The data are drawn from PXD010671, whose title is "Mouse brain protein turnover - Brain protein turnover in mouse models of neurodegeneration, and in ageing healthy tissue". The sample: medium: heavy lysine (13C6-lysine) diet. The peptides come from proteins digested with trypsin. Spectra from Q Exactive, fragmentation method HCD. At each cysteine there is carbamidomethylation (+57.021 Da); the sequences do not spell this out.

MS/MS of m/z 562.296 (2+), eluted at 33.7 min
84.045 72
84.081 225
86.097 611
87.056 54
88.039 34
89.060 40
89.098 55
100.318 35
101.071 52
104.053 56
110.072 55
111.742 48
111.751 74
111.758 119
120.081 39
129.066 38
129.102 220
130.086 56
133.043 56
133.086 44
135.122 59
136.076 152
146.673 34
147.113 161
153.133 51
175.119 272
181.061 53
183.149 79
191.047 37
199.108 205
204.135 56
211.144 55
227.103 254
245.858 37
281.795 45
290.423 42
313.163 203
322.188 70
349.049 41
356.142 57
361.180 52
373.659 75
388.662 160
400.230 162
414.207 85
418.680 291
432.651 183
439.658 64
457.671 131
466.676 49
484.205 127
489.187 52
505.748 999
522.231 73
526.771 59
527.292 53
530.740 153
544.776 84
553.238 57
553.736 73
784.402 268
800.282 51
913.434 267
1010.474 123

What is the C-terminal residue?
The residue is lysine (K).

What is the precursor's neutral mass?
(m/z − 1.00728) × 2 = 1122.577 Da.

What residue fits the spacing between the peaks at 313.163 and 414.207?
Measured gap 101.044 versus residue mass 101.048: a match to threonine (T).

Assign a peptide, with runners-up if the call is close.
LPEEQLTCK[Label:13C(6)]
Probability: 0.99

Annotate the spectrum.
84.05 -> imm. E-H2O | 86.10 -> imm. L/I | 101.07 -> imm. Q | 133.04 -> imm. C(cam) | 135.12 -> y1-H2O | 153.13 -> y1 | 183.15 -> a2 | 211.14 -> b2 | 313.16 -> y2 | 356.14 -> int. PEE | 414.21 -> y3 | 484.21 -> int. PEEQ | 505.75 -> y8(2+) | 527.29 -> y4 | 784.40 -> y6 | 913.43 -> y7 | 1010.47 -> y8

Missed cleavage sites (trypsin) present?
None were missed.